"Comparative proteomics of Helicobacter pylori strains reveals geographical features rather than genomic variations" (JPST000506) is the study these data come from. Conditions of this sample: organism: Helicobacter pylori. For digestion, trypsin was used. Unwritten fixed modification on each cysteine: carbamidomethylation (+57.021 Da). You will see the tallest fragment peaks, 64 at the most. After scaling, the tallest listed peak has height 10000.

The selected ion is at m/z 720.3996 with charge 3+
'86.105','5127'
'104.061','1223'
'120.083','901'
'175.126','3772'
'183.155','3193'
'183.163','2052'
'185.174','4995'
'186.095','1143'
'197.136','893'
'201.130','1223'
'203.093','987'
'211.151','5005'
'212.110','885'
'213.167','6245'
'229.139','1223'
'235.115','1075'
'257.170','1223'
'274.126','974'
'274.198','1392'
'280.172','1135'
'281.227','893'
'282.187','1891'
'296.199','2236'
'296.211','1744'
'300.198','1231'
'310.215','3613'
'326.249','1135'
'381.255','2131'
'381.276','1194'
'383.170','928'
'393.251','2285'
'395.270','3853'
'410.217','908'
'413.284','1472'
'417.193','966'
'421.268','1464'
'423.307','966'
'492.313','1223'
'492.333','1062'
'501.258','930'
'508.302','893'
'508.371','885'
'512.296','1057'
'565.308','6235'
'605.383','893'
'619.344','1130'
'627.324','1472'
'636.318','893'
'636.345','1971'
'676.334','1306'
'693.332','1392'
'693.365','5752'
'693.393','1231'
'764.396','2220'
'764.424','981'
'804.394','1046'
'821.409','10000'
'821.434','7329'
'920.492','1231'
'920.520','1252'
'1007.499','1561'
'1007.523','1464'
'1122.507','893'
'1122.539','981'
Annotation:
| m/z | ion |
|---|---|
| 421.268 | y3 +FVR |
| 508.302 | y4 +S |
| 565.308 | y5 +G |
| 636.345 | y6 +A |
| 693.365 | y7 +G |
| 764.396 | y8 +A |
| 821.434 | y9 +G |
| 920.492 | y10 +V |
| 1007.523 | y11 +S |
| 1122.539 | y12 +D |
| 627.324 | y13^2 +M |
| 213.167 | b2 +LV |
| 326.249 | b3 +L |
| 413.284 | b4 +S |
| 257.170 | y2-17 |
| 619.344 | y6-17 |
| 676.334 | y7-17 |
| 804.394 | y9-17 |
| 395.270 | b4-18 |
| 605.383 | b6-18 |
| 282.187 | internal-VLS-18 |
| 300.198 | internal-VLS |
| 310.215 | internal-PLV |
| 381.255 | internal-PLVA |
| 512.296 | internal-PLVAM |
| 120.083 | immonium F |
Best candidate: LVLSLPLVAMDSVGAGAGSFVR [near certain, 99%]
Modified residues: none
Chemical formula: C97H163N25O28S
Theoretical neutral mass: 2158.1820 Da
Error: -2.3 ppm
Intensity explained: 46%
Observed mass: 2158.177 Da
Order taken from the database: L1-V2, L5-A9, F20-R22